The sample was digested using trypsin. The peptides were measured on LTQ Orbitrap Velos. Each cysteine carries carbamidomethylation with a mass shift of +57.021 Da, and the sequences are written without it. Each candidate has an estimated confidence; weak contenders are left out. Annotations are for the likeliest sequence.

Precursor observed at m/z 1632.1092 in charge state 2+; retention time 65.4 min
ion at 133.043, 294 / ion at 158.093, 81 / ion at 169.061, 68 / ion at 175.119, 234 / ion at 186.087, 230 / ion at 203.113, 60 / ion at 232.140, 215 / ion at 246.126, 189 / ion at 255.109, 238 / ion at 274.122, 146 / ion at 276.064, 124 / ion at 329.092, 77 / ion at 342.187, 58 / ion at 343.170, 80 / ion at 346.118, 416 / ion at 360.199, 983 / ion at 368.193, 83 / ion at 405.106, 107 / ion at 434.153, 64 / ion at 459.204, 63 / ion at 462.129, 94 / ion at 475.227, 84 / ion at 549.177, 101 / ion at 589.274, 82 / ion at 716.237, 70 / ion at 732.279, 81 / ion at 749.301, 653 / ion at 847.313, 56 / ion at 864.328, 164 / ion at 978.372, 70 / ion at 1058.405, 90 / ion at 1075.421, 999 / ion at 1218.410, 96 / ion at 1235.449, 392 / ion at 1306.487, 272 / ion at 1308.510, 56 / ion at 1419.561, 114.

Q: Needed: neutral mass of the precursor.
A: Using (m/z − 1.00728) × 2, the mass is 3262.204 Da.

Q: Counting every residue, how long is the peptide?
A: The peptide has 28 residues.

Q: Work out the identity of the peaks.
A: 175.12 y1 +R, 232.14 y2 +G, 360.20 y3 +Q, 475.23 y4 +D, 589.27 y5 +N, 749.30 y6 +C, 864.33 y7 +D, 978.37 y8 +N, 1075.42 y9 +P, 1235.45 y10 +C, 1306.49 y11 +A, 1419.56 y12 +L, 186.09 b2 +GQ, 346.12 b3 +C, 459.20 b4 +I, 342.19 y3-H2O, 343.17 y3-NH3, 732.28 y6-NH3, 1058.41 y9-NH3, 1218.41 y10-NH3, 169.06 b2-NH3, 329.09 b3-NH3, 158.09 a2, 246.13 internal-CI-CO, 274.12 internal-CI, 276.06 internal-CD, 405.11 internal-CDE, 434.15 internal-CIC, 462.13 internal-CDEG, 549.18 internal-CICD, 133.04 C(cam) immonium

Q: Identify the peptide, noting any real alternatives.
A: GQCICDEGFTGEDCSQLACPNDCNDQGR (prob. 99%)

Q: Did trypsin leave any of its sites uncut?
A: It has none.